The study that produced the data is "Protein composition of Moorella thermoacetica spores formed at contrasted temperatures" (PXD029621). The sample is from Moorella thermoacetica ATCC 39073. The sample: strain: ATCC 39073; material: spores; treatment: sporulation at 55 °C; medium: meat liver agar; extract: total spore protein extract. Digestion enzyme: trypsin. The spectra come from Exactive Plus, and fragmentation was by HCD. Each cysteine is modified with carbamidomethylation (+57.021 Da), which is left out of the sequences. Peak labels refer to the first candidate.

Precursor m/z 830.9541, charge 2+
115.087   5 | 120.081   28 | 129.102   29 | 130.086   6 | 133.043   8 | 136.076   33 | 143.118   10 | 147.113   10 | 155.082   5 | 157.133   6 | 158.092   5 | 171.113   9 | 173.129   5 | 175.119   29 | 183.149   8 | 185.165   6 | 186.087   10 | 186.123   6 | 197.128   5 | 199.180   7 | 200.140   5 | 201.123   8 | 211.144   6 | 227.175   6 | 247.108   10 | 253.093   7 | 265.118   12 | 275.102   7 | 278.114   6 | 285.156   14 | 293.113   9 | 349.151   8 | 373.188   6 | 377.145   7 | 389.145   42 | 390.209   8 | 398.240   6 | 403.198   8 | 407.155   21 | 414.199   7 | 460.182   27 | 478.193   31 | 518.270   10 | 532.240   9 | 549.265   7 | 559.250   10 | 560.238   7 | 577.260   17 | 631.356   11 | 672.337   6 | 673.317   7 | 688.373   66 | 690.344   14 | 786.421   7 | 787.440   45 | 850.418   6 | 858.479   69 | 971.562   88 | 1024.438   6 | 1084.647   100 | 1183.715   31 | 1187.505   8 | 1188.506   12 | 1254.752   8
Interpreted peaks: 175.119 y1 +R; 390.209 y3 +QS; 518.270 y4 +Q; 631.356 y5 +L; 688.373 y6 +G; 787.440 y7 +V; 858.479 y8 +A; 971.562 y9 +I; 1084.647 y10 +I; 1183.715 y11 +V; 1254.752 y12 +A; 293.113 b2 +EY; 407.155 b3 +N; 478.193 b4 +A; 577.260 b5 +V; 690.344 b6 +I; 158.092 y1-17; 275.102 b2-18; 389.145 b3-18; 460.182 b4-18; 559.250 b5-18; 560.238 b5-17; 672.337 b6-18; 673.317 b6-17; 265.118 a2; 549.265 a5; 143.118 AV-28 internal; 171.113 AV internal; 186.087 NA internal; 199.180 II-28 internal; 227.175 II internal; 278.114 YN internal; 285.156 NAV internal; 349.151 YNA internal; 398.240 NAVI internal; 136.076 immonium Y
Candidate: EYNAVIIAVGLQQSR, probability 99%
Modifications: none
Molecular formula: C73H121N21O23
Bonds covered: 12 of 14
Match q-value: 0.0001
Neutral mass: 1659.894 Da